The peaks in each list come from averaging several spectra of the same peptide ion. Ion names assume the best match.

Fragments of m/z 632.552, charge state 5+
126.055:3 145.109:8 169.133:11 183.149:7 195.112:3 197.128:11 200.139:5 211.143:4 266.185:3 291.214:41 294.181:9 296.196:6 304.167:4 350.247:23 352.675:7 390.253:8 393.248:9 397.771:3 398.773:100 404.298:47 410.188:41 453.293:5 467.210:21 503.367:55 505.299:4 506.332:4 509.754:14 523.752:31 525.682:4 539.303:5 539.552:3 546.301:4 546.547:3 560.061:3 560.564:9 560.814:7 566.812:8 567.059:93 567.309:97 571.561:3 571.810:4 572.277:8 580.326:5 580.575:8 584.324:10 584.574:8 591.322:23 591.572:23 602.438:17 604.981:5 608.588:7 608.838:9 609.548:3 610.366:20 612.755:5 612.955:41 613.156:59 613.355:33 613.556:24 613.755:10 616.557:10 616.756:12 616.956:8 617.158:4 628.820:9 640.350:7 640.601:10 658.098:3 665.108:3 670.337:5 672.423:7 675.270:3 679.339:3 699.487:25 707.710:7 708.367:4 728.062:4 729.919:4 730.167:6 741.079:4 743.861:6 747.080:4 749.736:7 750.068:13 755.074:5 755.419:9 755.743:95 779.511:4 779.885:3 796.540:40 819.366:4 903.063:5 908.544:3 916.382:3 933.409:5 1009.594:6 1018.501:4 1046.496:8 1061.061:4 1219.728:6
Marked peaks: y(1) 291.214, y(2) 404.298, y(3) 503.367, y(4) 602.438, y(5) 699.487, y(5)^2+ 350.247, y(6) 796.540, y(6)^2+ 398.773, b(5)^2+ 352.675, b(6) 819.366, b(6)^2+ 410.188, b(7) 933.409, b(7)^2+ 467.210, b(8) 1046.496, b(8)^2+ 523.752, b(9)^2+ 572.277, b(10)^2+ 628.820, b(11)^2+ 679.339, b(12)^2+ 743.861, b(15)^3+ 604.981, b(17)^3+ 728.062, y(6)-NH3 779.511, y(14)-H3PO4^2+ 903.063, b(7)-NH3 916.382, b(11)-H2O^2+ 670.337, a(8) 1018.501, prec-H3PO4^5+ 612.955, int. PV-CO 169.133, int. LP-CO 183.149, int. PP 195.112, int. PV 197.128, int. LP 211.143, int. PPV 294.181, int. PVV 296.196, int. PPVV 393.248, int. PPVVI 506.332, whole tag 145.109, prec-H3PO4^5+ 13C 613.156, prec-H3PO4^5+ 13C2 613.355, prec-H3PO4^5+ 13C3 613.556
Best match: [iTRAQ4plex]-SSNRDDNLPLTEAVRPK[iTRAQ4plex]T[Phospho]PPVVIK[iTRAQ4plex], probable; [iTRAQ4plex]-SSNRDDNLPLT[Phospho]EAVRPK[iTRAQ4plex]TPPVVIK[iTRAQ4plex], outside chance
Chemical formula: C127[13C]9H233N37[15N]3O43P; Theoretical neutral mass: 3157.7226 Da; Explained intensity: 53%; Backbone bonds with an ion: 16 of 23; Protein match: Synapse-associated protein 1 (Syap1, Q9D5V6)

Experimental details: The sample under study is from Mus musculus. Peptide fragmentation: HCD.